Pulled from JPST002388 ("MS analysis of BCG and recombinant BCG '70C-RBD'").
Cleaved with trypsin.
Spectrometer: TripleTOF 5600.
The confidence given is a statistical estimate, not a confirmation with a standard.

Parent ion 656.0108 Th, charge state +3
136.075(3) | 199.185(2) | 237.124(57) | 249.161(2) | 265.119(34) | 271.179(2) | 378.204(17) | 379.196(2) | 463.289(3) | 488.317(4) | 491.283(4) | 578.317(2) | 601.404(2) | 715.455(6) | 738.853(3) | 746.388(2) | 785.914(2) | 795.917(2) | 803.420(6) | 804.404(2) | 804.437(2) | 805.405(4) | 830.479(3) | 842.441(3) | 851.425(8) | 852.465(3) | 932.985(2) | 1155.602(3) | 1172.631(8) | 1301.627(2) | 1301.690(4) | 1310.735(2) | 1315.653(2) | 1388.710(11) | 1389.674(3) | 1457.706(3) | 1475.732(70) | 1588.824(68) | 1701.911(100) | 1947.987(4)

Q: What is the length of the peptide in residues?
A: It contains 17 residues.

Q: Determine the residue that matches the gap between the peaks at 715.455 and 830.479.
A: That is a gap of 115.024, so it matches aspartate (D) (residue mass 115.027).

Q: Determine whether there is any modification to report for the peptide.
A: No.

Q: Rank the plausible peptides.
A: TYLISSEGERDNLTVLR
Assignment confidence: 0.99

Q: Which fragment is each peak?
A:
* 488.317 = y(4)
* 601.404 = y(5)
* 715.455 = y(6)
* 830.479 = y(7)
* 1172.631 = y(10)
* 1301.690 = y(11)
* 1388.710 = y(12)
* 1475.732 = y(13)
* 1588.824 = y(14)
* 1701.911 = y(15)
* 932.985 = y(16)++
* 265.119 = b(2)
* 378.204 = b(3)
* 491.283 = b(4)
* 578.317 = b(5)
* 851.425 = b(8)
* 271.179 = y(2)-NH3
* 1155.602 = y(10)-NH3
* 1457.706 = y(13)-H2O
* 785.914 = y(14)-H2O++
* 842.441 = y(15)-H2O++
* 237.124 = a(2)
* 463.289 = a(4)
* 136.075 = immonium Y

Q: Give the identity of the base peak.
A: m/z 1701.911 = y(15); the last 15 residues (LISSEGERDNLTVLR), charge 1+.